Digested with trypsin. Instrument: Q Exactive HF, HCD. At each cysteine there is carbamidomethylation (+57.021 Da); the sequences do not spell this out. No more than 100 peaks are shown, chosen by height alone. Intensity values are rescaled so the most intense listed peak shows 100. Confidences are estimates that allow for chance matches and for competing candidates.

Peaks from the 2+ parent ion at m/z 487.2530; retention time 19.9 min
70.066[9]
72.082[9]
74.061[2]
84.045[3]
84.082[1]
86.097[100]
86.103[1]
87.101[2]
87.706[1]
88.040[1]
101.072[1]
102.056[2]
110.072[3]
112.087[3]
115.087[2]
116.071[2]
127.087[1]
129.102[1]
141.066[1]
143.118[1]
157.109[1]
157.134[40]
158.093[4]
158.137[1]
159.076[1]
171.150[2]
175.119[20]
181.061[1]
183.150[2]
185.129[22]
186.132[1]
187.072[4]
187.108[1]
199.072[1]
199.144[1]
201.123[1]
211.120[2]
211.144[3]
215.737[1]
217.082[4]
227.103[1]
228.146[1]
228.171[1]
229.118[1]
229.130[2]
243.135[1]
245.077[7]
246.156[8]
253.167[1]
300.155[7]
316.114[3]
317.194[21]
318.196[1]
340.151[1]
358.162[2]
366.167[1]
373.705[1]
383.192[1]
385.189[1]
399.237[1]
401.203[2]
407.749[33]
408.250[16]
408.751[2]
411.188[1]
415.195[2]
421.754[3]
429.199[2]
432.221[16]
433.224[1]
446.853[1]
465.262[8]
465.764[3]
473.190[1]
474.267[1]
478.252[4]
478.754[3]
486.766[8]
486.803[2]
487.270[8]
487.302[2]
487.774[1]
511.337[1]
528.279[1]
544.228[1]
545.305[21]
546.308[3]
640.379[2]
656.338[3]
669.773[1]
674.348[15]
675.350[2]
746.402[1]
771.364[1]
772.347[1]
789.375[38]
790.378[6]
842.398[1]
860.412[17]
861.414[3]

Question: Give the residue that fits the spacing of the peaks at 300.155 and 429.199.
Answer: Spacing 129.044 -> glutamate (E), residue mass 129.043.

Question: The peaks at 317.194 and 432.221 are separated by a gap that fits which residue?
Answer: That is a gap of 115.027, so it matches aspartate (D) (residue mass 115.027).

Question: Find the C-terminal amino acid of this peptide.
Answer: Residue: arginine (R).

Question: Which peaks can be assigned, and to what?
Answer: E-H2O immonium (84.045), L/I immonium (86.097), L/I immonium 13C (87.101), D immonium (88.040), E immonium (102.056), R-NH3 immonium (112.087), y1-H2O (157.109), a2 (157.134), y1-NH3 (158.093), a2 13C (158.137), int AD-CO (159.076), y1 (175.119), b2 (185.129), b2 13C (186.132), int AD (187.072), int LD-CO (201.123), int DE-CO (217.082), y2-H2O (228.146), int LD (229.118), y2-NH3 (229.130), int EL (243.135), int DE (245.077), y2 (246.156), b3 (300.155), int ADE (316.114), y3 (317.194), y3 13C (318.196), int DEL-H2O (340.151), int DEL (358.162), a4 (401.203), b4-H2O (411.188), y4-NH3 (415.195), b4 (429.199), y4 (432.221), y4 13C (433.224), int DELD (473.190), precursor-H2O²⁺ (478.252), precursor-H2O²⁺ 13C (478.754), y5-NH3 (528.279), y5 (545.305), y5 13C (546.308), y6-H2O (656.338), y6 (674.348), y6 13C (675.350), y7-H2O (771.364), y7-NH3 (772.347), y7 (789.375), y7 13C (790.378), y8-H2O (842.398), y8 (860.412), y8 13C (861.414)

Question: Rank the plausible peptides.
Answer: LADELDAAR
Posterior probability: 0.99